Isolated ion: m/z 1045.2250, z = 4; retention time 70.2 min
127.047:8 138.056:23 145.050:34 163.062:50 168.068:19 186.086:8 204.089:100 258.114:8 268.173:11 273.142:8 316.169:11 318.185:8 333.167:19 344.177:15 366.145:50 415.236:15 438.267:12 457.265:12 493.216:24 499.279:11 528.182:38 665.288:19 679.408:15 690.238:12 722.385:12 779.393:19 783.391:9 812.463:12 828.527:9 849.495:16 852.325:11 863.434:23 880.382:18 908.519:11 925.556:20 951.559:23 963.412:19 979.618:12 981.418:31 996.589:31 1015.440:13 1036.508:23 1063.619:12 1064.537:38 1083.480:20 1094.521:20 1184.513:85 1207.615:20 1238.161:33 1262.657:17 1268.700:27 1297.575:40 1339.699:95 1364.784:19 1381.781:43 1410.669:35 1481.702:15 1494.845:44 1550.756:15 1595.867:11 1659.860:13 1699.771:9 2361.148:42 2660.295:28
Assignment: GLFPAVLNLASNALITTN[Glycan:HexNAc2Hex8]ATC[Carbamidomethyl]GEK
Estimated confidence: good
Theoretical neutral mass: 4176.8652 Da | Mass error: +1.4 ppm | Explained intensity: 50% | Backbone bonds with an ion: 11 of 23 | Protein match: Laminin subunit alpha-2 (Lama2, Q60675) | Residues: 34-57 | Order not fixed by the main ion series: G1-F3, A5-N8, S11-A13, T17-N18, A19-T20, C21-K24
Peak annotations: 138.056 [HexNAc fragment oxonium]; 168.068 [HexNAc-2H2O oxonium]; 186.086 [int(NA)]; 204.089 [HexNAc oxonium]; 318.185 [b3]; 366.145 [HexHexNAc oxonium]; 415.236 [b4]; 493.216 [y4]; 528.182 [Hex2HexNAc oxonium]; 665.288 [y6]; 812.463 [b8]; 880.382 [y8]; 908.519 [b9-NH3]; 925.556 [b9]; 963.412 [y9-H2O]; 981.418 [y9]; 996.589 [b10]; 1094.521 [y10]; 1207.615 [y11]; 1238.161 [Y0(2+)]; 1268.700 [b13]; 1339.699 [Y1(2+)]; 1364.784 [b14-NH3]; 1381.781 [b14]; 1494.845 [b15]; 1550.756 [y15]

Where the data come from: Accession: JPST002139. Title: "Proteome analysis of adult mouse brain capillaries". The sample is from Mus musculus. Recorded for this sample: time: adult. Digested with trypsin. Instrument: TripleTOF 5600.